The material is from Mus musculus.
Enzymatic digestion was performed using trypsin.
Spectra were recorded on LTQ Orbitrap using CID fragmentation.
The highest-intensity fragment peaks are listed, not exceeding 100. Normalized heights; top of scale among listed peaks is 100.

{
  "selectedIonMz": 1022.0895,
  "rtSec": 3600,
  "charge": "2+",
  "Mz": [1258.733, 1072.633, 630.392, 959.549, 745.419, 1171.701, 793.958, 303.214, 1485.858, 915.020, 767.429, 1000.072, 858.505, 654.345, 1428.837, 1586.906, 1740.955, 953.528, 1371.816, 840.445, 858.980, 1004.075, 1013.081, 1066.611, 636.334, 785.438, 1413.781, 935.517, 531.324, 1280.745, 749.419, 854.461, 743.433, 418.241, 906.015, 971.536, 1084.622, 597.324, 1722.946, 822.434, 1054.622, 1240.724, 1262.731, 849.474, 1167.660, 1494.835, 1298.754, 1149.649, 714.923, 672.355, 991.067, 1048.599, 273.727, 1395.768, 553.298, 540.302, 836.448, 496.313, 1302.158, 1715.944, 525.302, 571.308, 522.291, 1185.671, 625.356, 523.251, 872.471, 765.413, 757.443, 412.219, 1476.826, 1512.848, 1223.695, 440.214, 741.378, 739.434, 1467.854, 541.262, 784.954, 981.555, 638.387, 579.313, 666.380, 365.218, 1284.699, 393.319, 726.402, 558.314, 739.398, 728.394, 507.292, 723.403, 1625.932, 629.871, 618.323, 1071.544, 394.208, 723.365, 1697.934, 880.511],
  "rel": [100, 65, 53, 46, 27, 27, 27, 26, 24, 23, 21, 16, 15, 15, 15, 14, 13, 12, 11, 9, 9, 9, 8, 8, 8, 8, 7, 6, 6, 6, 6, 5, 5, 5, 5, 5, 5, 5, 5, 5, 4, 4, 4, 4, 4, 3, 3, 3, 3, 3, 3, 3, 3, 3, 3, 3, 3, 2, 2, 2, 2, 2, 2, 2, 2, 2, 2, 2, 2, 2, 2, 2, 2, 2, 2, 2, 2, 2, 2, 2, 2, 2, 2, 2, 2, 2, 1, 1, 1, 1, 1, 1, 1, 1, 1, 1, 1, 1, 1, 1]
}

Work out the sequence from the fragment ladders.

The precursor ion at m/z 1022.0895 carries charge 2+, so its neutral mass is 2042.164 Da.

y series, reading in from the C-terminus, initial value water plus a proton (19.018):
y2 303.214: +284.196 = a gap consistent with K + R
y3 418.241: +115.027 = D
y4 531.324: +113.083 = L/I
y5 630.392: +99.068 = V
y6 745.419: +115.027 = D
y7 858.505: +113.086 = L/I
y8 959.549: +101.044 = T
y9 1072.633: +113.084 = L/I
y10 1171.701: +99.068 = V
y11 1258.733: +87.032 = S
y12 1371.816: +113.083 = L/I
y13 1428.837: +57.021 = G
y14 1485.858: +57.021 = G
y15 1586.906: +101.048 = T
y16 1715.944: +129.038 = E
From the last y ion up to MH+: 327.23 = a stretch that the mass alone does not identify

b ladder, starting at 1.007 for a proton, read from the N-terminus:
b ion 558.314: +557.307 = a stretch that the mass alone does not identify
b ion 672.355: +114.041 = maybe N, or G + G
b ion 785.438: +113.083 = L/I
b ion 872.471: +87.033 = S
b ion 971.536: +99.065 = V
b ion 1084.622: +113.086 = L/I
b ion 1185.671: +101.049 = T
b ion 1298.754: +113.083 = L/I
b ion 1413.781: +115.027 = D
b ion 1512.848: +99.067 = V
b ion 1625.932: +113.084 = L/I
b ion 1740.955: +115.023 = D
Spacing between the final b ion and MH+ minus water: 284.21 = a gap consistent with K + R

What the steps support is {327.23}ETGGLSVLTLDVLD{284.196}; they leave the rest open. L = Leu or Ile.

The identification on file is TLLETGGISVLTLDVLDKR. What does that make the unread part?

327.23: TLL, 327.216 by calculation
284.196: KR, 284.196 by calculation
The whole peptide comes to 2042.162 Da, against 2042.164 measured.

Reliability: firm, 99%
Annotation:
  303.21 y2
  418.24 y3
  531.32 y4
  540.30 b5-H2O
  558.31 b5
  597.32 b6-H2O
  629.87 y11²⁺
  630.39 y5
  654.35 b7-H2O
  672.36 b7
  714.92 y13²⁺
  728.39 y6-NH3
  743.43 y14²⁺
  745.42 y6
  757.44 a8
  767.43 b8-H2O
  784.95 y15-H2O²⁺
  785.44 b8
  793.96 y15²⁺
  849.47 y16-H2O²⁺
  854.46 b9-H2O
  858.51 y7
  872.47 b9
  906.02 y17-H2O²⁺
  915.02 y17²⁺
  953.53 b10-H2O
  959.55 y8
  971.54 b10
  1013.08 prec-H2O²⁺
  1054.62 y9-H2O
  1066.61 b11-H2O
  1072.63 y9
  1084.62 b11
  1167.66 b12-H2O
  1171.70 y10
  1185.67 b12
  1240.72 y11-H2O
  1258.73 y11
  1280.75 b13-H2O
  1298.75 b13
  1371.82 y12
  1395.77 b14-H2O
  1413.78 b14
  1428.84 y13
  1467.85 y14-H2O
  1485.86 y14
  1494.84 b15-H2O
  1512.85 b15
  1586.91 y15
  1625.93 b16
  1697.93 y16-H2O
  1715.94 y16
  1722.95 b17-H2O
  1740.96 b17